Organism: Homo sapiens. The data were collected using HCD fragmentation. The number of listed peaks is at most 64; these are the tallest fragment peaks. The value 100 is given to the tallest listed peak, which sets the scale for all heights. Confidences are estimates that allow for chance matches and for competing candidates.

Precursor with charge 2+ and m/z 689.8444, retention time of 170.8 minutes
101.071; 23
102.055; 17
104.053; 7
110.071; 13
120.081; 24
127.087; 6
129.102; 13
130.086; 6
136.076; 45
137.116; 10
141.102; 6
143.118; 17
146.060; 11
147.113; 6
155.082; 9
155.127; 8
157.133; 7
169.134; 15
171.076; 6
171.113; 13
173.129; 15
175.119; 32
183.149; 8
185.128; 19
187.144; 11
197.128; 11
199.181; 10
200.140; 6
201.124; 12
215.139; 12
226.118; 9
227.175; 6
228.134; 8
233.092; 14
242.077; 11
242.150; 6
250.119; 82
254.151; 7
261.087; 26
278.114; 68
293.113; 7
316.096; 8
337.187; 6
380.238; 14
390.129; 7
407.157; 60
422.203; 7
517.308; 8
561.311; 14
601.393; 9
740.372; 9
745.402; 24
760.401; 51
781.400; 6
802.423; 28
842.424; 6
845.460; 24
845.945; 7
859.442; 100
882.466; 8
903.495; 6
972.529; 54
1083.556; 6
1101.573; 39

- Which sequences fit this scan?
  NYELGGPMTLQR
Chance of being right: 99%

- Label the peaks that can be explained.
  - 859.44: y8
- 250.12: a2
- 278.11: b2
- 407.16: b3
- 972.53: y9
- 136.08: imm(Y)
- 1101.57: y10
- 175.12: y1
- 802.42: y7
- 261.09: b2-NH3
- 745.40: y6
- 101.07: imm(Q)
- 102.06: imm(E)
- 143.12: LG-CO internal
- 171.11: LG internal
- 215.14: TL internal
- 187.14: TL-CO internal
- 197.13: TL-H2O internal
- 155.08: GP internal
- 517.31: y4
- 228.13: LGG internal
- 293.11: YE internal
- 390.13: b3-NH3
- 104.05: imm(M)
- 127.09: GP-CO internal
- 242.15: LQ internal
- 842.42: y8-NH3
- 1083.56: y10-H2O